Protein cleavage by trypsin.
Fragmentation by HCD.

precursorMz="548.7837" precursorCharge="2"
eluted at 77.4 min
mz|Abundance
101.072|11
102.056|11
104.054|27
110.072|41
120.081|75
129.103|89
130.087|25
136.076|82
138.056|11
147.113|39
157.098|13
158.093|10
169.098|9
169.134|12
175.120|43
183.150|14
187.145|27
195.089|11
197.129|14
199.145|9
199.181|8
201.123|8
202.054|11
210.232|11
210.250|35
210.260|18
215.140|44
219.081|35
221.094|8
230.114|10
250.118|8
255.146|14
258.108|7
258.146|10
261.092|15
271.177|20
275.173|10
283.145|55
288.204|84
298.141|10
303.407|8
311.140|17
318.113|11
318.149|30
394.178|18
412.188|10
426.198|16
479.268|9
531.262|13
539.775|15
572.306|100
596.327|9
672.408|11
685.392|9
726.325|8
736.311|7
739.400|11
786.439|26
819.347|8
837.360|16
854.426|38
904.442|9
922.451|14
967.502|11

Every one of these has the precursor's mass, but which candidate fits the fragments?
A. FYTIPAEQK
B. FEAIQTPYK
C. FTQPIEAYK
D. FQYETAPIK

Option A.

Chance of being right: 0.90
Explained peaks:
mz,ion
572.306,y5
129.103,y1-H2O
136.076,imm Y
120.081,imm F
283.145,a2
147.113,y1
786.439,y7
130.087,y1-NH3
394.178,b3-H2O
311.140,b2
426.198,int. PAEQ
102.056,imm E
101.072,imm Q
275.173,y2
298.141,int. PAE
412.188,b3
258.146,y2-NH3
685.392,y6